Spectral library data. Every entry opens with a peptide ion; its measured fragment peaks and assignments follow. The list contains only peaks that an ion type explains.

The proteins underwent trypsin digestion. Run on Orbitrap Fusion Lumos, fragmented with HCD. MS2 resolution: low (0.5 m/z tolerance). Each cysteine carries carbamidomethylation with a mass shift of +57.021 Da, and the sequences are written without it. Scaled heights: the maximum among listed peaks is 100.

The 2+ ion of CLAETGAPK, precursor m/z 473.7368
226.2: 8 = y2-H2O
244.2: 43 = y2
246.1: 87 = a2
274.1: 18 = b2
315.3: 5 = y3
327.3: 2 = b3-H2O
345.2: 11 = b3
372.3: 13 = y4
373.2: 2 = y4 iso1
455.3: 2 = y5-H2O
464.9: 14 = p-H2O^2+
584.4: 4 = y6-H2O
602.4: 18 = y6
603.3: 6 = y6 iso1
614.3: 2 = b6-H2O
632.4: 16 = b6
633.4: 7 = b6 iso1
655.4: 4 = y7-H2O
673.4: 100 = y7
674.4: 39 = y7 iso1
685.3: 2 = b7-H2O
703.4: 3 = b7
786.5: 14 = y8
787.5: 5 = y8 iso1
Match confidence: 99%

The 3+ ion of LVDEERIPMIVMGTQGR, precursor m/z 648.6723
158.1: 11 = y1-NH3
175.1: 8 = y1
213.2: 10 = b2
428.4: 8 = b7^2+
461.3: 10 = y4
477.0: 18 = b8^2+
501.3: 12 = y5-NH3
518.4: 45 = y5
519.3: 15 = y5 iso1
542.5: 10 = b9^2+
545.4: 9 = y10^2+
631.4: 33 = y6-H2O
632.3: 11 = y6-H2O iso1
639.6: 12 = b11-H2O^2+
742.5: 11 = b6 or b13^2+
744.5: 15 = y13^2+
748.4: 34 = y7
749.4: 13 = y7 iso1
808.9: 7 = y14^2+
855.5: 12 = b7
861.5: 10 = y8
866.7: 100 = y15^2+
915.9: 11 = y16^2+
1083.6: 39 = b9
1084.6: 24 = b9 iso1
1089.6: 13 = y10
1196.7: 19 = b10
1197.7: 13 = b10 iso1
1295.8: 11 = b11
Match confidence: 99%

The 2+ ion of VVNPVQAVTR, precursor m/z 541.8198
171.1: 34 = a2
175.1: 4 = y1
199.1: 26 = b2
276.3: 4 = y2
313.2: 13 = b3
375.3: 6 = y3
385.9: 33 = y7^2+
442.9: 25 = y8^2+
446.3: 13 = y4
447.3: 2 = y4 iso1
557.3: 6 = y5-NH3
574.4: 33 = y5
575.4: 9 = y5 iso1
619.3: 7 = b6-H2O
620.3: 3 = b6-H2O iso1
673.4: 13 = y6
674.4: 5 = y6 iso1
770.5: 100 = y7
771.6: 40 = y7 iso1
866.5: 3 = y8-H2O
867.5: 6 = y8-NH3
868.4: 2 = y8-NH3 iso1
884.6: 73 = y8
885.5: 32 = y8 iso1
983.6: 5 = y9
984.6: 2 = y9 iso1
Match confidence: 99%

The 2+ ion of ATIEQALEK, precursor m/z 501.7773
155.1: 4 = b2-H2O
173.1: 26 = b2
268.2: 12 = b3-H2O
276.2: 10 = y2
371.3: 7 = y3-H2O
389.3: 10 = y3
390.3: 2 = y3 iso1
442.3: 10 = y4-H2O
460.3: 16 = y4
461.4: 3 = y4 iso1
492.9: 9 = p-H2O^2+
570.3: 6 = y5-H2O
571.3: 14 = y5-NH3
572.3: 5 = y5-NH3 iso1
588.4: 31 = y5
589.4: 9 = y5 iso1
699.4: 16 = y6-H2O or a7
717.4: 100 = y6
718.4: 37 = y6 iso1
830.5: 65 = y7
831.5: 35 = y7 iso1
931.6: 7 = y8
932.5: 5 = y8 iso1
Match confidence: 99%